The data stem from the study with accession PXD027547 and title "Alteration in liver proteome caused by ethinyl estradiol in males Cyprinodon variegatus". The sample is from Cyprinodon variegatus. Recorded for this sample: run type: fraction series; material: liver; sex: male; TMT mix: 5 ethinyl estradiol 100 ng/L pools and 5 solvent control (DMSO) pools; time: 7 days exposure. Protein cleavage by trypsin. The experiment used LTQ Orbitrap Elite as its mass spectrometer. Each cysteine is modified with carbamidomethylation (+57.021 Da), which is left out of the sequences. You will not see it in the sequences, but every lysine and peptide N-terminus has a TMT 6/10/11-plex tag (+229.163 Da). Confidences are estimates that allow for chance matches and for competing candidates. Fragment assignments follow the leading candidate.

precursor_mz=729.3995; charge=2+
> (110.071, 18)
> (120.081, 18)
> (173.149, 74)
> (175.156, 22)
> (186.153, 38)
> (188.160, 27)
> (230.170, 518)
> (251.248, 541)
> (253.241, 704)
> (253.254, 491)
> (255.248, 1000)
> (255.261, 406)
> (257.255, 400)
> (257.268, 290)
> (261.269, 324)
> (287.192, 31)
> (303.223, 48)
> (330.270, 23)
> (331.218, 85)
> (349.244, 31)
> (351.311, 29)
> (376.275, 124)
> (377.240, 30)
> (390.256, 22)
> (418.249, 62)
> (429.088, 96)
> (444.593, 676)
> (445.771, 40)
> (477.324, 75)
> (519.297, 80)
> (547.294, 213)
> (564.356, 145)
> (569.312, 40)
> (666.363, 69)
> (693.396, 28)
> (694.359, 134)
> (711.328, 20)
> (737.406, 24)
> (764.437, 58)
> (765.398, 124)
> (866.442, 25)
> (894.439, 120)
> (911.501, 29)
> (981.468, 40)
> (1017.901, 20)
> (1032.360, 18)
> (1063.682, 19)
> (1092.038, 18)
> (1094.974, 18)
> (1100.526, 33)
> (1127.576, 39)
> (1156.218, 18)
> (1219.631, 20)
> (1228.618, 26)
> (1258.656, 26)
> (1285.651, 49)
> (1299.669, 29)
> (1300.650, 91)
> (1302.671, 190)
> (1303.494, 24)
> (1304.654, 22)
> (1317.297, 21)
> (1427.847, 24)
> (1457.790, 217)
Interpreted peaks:
mz,ion
376.275,y1
477.324,y2
564.356,y3
693.396,y4
764.437,y5
911.501,y6
1127.576,y8
331.218,b1
418.249,b2
547.294,b3
694.359,b4
765.398,b5
894.439,b6
981.468,b7
303.223,a1
390.256,a2
519.297,a3
666.363,a4
737.406,a5
866.442,a6
1457.790,precursor
120.081,immonium F
230.170,tag ion
Best match: TSEFAESTK - 0.99
Modified residues: only the fixed ones; Calculated mass: 1456.7815 Da; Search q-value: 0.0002; Protein: Apolipoprotein C-I (A0A3Q2ECG4); Protein's organism: Cyprinodon variegatus; Observed mass: 1456.784 Da; Stretches of unproven order: none